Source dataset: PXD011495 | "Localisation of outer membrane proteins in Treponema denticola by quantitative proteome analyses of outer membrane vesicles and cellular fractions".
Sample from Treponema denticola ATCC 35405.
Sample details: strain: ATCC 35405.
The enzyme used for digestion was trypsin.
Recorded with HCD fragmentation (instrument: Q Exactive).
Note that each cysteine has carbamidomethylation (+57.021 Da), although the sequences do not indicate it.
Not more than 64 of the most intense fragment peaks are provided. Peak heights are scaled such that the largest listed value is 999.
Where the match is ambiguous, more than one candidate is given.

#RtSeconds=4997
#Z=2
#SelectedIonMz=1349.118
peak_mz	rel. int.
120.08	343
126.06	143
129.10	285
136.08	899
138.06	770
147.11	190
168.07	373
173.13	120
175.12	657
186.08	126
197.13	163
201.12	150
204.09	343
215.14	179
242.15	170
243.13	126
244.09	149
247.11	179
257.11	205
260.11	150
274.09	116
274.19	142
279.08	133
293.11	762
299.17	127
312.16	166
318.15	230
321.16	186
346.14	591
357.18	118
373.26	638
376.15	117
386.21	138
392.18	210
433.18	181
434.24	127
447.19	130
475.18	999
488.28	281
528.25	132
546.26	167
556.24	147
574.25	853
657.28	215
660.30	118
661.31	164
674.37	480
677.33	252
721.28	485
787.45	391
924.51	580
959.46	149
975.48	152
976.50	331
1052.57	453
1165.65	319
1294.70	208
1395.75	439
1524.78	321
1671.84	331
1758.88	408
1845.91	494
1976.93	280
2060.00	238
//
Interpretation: (pyro)-QAYEVM(ox)MSSFETEIQHLWDVVR (highly likely)
Mods: cyclisation to pyroglutamate on the N-terminus and oxidation on M6
From protein: Cytoplasmic filament protein A (cfpA, Q73PF7)
Neutral mass: 2696.221 Da
Order not shown by the fragments: Q1-Y3
Identified fragments:
120.08: imm(F)
136.08: imm(Y)
175.12: y1+
215.14: int(EI-CO)
242.15: int(IQ)
243.13: int(EI)
247.11: int(VM(ox))
274.19: y2+
279.08: int(M(ox)M)
293.11: int(YE)
318.15: a3+
346.14: b3+
373.26: y3+
376.15: int(EVM(ox))
392.18: int(YEV)
447.19: a4+
475.18: b4+
488.28: y4+
546.26: a5+
556.24: b5-H2O+
574.25: b5+
657.28: b6-CH4SO+
674.37: y5+
721.28: b6+
787.45: y6+
924.51: y7+
1052.57: y8+
1165.65: y9+
1294.70: y10+
1395.75: y11+
1524.78: y12+
1671.84: y13+
1758.88: y14+
1845.91: y15+
1976.93: y16+
2060.00: y17-CH4SO+